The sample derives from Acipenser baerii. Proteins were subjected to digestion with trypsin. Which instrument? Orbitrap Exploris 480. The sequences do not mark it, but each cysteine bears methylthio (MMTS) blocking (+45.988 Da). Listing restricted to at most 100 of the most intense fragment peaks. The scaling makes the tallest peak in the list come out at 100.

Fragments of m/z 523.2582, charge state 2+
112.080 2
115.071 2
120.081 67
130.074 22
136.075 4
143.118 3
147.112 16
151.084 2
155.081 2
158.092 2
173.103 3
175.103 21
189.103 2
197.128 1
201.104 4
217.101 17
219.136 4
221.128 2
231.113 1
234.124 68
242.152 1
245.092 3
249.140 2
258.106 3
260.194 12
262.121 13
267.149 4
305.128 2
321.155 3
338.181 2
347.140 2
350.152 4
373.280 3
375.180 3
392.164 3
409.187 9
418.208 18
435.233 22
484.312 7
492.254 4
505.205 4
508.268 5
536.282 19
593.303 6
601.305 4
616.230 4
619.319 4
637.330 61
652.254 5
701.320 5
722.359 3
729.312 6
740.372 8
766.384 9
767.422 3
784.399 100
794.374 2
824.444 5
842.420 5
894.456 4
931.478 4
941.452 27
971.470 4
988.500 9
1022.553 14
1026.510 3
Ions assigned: 338.181 [y2 +YR]; 435.233 [y3 +P]; 536.282 [y4 +T]; 637.330 [y5 +T]; 784.399 [y6 +F]; 262.121 [b2 +NF]; 409.187 [b3 +F]; 158.092 [y1-NH3]; 321.155 [y2-NH3]; 418.208 [y3-NH3]; 619.319 [y5-H2O]; 766.384 [y6-H2O]; 245.092 [b2-NH3]; 392.164 [b3-NH3]; 234.124 [a2]; 120.081 [imm(F)]; 136.075 [imm(Y)]
Call: NFFTTPYR, very strong
Calculated mass: 1044.5029 Da
Precursor mass error: -1.0 ppm
Cleavages seen: 5 of 7
Residues the ladder does not order: N1-F2, Y7-R8